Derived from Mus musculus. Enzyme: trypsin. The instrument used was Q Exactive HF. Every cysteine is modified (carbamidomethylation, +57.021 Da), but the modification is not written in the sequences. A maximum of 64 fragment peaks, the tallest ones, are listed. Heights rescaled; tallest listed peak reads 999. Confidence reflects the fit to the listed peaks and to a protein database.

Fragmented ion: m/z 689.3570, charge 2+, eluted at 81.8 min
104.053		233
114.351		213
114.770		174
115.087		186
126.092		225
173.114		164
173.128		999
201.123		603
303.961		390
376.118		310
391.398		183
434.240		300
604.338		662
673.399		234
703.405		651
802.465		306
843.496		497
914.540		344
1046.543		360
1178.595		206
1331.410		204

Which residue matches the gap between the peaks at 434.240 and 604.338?
The spacing of 170.098 matches lysine (K) with acetylation, whose residue mass is 170.106.

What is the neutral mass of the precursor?
Result 1376.699 Da; calc: (m/z − 1.00728) × 2.

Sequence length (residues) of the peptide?
Residues: 12.

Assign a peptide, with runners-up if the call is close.
SLMDEVVK(+42.01)ATSR
Assignment confidence: very high

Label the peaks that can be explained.
y(4): 434.240
y(5): 604.338
y(6): 703.405
y(7): 802.465
y(9): 1046.543
b(2): 201.123
a(2): 173.128
internal-MDE: 376.118
immonium M: 104.053
immonium K(ac)-NH3: 126.092

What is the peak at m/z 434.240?
m/z 434.240 is assigned as y(4), that is, the last 4 residues (ATSR), charge 1+.

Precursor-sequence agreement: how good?
Error in ppm: +1.8 (calculated m/z 689.3558).